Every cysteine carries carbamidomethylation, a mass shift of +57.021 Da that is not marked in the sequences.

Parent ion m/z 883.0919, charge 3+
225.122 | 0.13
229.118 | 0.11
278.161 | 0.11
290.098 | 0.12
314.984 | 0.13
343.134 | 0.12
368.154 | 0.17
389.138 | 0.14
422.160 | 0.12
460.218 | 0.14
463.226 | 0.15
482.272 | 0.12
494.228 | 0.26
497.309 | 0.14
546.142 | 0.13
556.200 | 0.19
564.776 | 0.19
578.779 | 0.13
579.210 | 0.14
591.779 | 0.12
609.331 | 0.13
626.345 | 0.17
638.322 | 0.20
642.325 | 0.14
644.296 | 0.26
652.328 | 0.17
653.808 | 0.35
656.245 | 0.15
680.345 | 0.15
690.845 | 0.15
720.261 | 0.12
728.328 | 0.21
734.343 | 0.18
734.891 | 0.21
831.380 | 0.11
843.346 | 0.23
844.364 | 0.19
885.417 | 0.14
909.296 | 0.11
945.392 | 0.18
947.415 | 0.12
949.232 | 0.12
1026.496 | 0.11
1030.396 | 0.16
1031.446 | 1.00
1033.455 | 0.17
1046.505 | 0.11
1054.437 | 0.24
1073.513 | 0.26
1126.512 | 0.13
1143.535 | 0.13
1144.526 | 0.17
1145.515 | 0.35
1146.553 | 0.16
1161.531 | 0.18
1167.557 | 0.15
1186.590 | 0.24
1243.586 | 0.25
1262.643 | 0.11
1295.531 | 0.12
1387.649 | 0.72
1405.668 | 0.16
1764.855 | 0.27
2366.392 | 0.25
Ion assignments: none made
Match: not identified
Precursor neutral mass: 2646.254 Da

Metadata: The material is from Mus musculus. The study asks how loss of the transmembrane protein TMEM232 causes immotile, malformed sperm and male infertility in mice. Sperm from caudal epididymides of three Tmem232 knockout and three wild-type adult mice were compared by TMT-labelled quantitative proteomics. The sample: material: sperm from caudal epididymis; time: 8 weeks old; multiplexed genotypes: Tmem232 knockout and wild type. Digestion enzyme: trypsin. Mass spectrometer used: timsTOF Pro. The software merged each recognised isotope cluster into one peak at charge 1.